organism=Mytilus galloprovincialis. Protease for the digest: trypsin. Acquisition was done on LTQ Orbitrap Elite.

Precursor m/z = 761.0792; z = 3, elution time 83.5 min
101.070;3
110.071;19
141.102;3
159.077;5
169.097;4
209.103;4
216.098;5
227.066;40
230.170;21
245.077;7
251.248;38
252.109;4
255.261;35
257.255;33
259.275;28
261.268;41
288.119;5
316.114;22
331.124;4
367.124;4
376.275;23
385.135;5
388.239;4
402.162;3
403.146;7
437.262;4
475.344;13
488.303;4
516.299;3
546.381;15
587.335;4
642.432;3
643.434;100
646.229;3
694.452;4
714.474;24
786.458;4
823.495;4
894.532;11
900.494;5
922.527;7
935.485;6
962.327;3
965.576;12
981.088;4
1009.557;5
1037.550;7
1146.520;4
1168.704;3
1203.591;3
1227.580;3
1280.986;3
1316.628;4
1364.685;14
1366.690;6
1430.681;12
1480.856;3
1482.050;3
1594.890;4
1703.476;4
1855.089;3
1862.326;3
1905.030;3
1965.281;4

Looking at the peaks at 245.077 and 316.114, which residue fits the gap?
It works out to 71.037, which fits alanine (A) (residue mass 71.037).

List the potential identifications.
(+42.01)-SDASQDAELK(+229.16)GGHAPAVK(+229.16), 99%

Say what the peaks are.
{"imm Q": 101.070, "imm H": 110.071, "int AP-CO": 141.102, "int AS": 159.077, "int AP": 169.097, "int HA": 209.103, "int SQ": 216.098, "b2-H2O": 227.066, "tag ion": 230.170, "b2": 245.077, "int GGH": 252.109, "a3": 288.119, "b3": 316.114, "int SQD": 331.124, "y1": 376.275, "b4-H2O": 385.135, "int DASQ": 402.162, "b4": 403.146, "y2": 475.344, "y3": 546.381, "y4": 643.434, "b6": 646.229, "y5": 714.474, "y8": 965.576, "b12": 1430.681}

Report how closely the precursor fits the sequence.
The calculated m/z equals 761.0778; accordingly, the error equals +1.8 ppm.

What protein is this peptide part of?
Death-associated protein 1 (MGAL_10B084403, A0A8B6H151), residues 2 to 19.